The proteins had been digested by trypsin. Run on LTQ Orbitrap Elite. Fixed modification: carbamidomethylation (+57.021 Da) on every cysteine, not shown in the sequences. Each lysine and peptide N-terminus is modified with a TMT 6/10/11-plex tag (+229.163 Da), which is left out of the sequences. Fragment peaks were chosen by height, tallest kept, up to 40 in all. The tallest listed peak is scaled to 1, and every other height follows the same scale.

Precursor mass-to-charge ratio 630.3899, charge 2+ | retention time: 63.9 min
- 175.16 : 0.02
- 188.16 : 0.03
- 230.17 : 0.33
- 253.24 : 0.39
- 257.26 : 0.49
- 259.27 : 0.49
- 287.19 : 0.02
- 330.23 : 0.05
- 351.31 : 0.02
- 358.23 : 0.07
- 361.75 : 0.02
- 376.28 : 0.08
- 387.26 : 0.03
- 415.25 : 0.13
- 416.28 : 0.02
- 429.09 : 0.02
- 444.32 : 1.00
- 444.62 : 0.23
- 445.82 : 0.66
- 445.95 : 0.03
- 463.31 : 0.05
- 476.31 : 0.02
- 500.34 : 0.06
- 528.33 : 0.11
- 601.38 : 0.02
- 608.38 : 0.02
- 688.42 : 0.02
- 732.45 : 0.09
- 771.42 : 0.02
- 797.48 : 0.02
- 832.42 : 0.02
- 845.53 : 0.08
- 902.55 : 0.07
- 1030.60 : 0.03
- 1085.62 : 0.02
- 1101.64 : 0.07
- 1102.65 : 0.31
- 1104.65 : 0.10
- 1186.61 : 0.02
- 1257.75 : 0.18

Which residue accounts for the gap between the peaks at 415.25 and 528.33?
Observed 113.08, residue mass 113.08, matched to leucine or isoleucine (L/I).

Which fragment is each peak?
376.28 y1 +K | 463.31 y2 +S | 732.45 y5 +TPA | 845.53 y6 +I | 902.55 y7 +G | 358.23 b1 +Q | 415.25 b2 +G | 528.33 b3 +I | 797.48 b6 +TPA | 330.23 a1 | 387.26 a2 | 500.34 a3 | 230.17 cleaved tag

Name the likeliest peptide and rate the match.
QGITPASK
Chance of being right: 98%
Not ruled out: -

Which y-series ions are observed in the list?
y1, y2, y5, y6 and y7.

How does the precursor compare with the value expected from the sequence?
Theory gives m/z 630.3898; the error is then +0.1 ppm.